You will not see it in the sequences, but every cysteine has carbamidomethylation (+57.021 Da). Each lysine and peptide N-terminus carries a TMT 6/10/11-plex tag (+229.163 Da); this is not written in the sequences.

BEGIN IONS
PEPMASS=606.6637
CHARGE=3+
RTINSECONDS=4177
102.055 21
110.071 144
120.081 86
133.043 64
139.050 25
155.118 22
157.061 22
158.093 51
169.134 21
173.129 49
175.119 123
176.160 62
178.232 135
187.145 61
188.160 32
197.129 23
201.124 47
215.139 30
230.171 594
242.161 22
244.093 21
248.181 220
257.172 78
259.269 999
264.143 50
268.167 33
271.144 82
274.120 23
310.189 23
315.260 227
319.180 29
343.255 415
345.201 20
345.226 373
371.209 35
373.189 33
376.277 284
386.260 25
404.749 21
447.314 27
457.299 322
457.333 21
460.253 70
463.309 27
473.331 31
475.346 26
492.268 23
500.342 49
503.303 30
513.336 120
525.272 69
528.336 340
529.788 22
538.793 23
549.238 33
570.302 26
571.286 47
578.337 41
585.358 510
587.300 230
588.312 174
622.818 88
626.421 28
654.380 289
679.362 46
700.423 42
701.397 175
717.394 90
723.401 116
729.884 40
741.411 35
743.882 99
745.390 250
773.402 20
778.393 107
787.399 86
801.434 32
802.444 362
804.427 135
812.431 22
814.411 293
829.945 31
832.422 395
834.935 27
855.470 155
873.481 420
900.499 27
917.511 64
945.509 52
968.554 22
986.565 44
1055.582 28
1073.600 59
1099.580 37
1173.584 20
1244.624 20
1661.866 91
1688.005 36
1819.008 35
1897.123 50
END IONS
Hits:
#1 LNAGCSLATLQDGLR (near certain, 99%)
Mods: only the fixed ones
Molecular formula: C73[13C]4H133N22[15N]O25S
Mass error: +1.3 ppm
Share of listed intensity explained: 57%
Protein match: Cystathionine beta-lyase PatB (patB, Q08432)
Neutral mass: 1816.969 Da
Order not shown by the fragments: G13-L14
Assignments: 133.043 imm. C(cam), 158.093 y1-NH3, 173.129 SL-CO internal, 175.119 y1, 187.145 TL-CO internal, 197.129 TL-H2O internal, 201.124 SL internal, 215.139 TL internal, 230.171 intact tag, 244.093 QD internal, 315.260 a1, 343.255 b1, 345.226 y3, 457.299 b2, 460.253 y4, 500.342 a3, 528.336 b3, 570.302 y5-H2O, 571.286 y5-NH3, 585.358 b4, 588.312 y5, 701.397 y6, 717.394 a5, 745.390 b5, 802.444 y7, 804.427 a6, 814.411 b6-H2O, 832.422 b6, 855.470 y8-H2O, 873.481 y8, 917.511 a7, 945.509 b7, 968.554 y9-H2O, 986.565 y9, 1055.582 y10-H2O, 1073.600 y10, 1099.580 b9-H2O

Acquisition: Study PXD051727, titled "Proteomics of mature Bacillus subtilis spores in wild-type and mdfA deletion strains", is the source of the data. Taxon: Bacillus subtilis PY79. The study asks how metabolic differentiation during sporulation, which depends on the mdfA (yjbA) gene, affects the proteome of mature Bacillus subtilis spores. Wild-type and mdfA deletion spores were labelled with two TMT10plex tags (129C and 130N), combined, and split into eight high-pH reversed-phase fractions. Recorded for this sample: strain: PY79; material: mature spores; extract: high pH reversed-phase peptide fraction; fraction: 5. The digest was prepared with trypsin. MS/MS acquired on Orbitrap Fusion.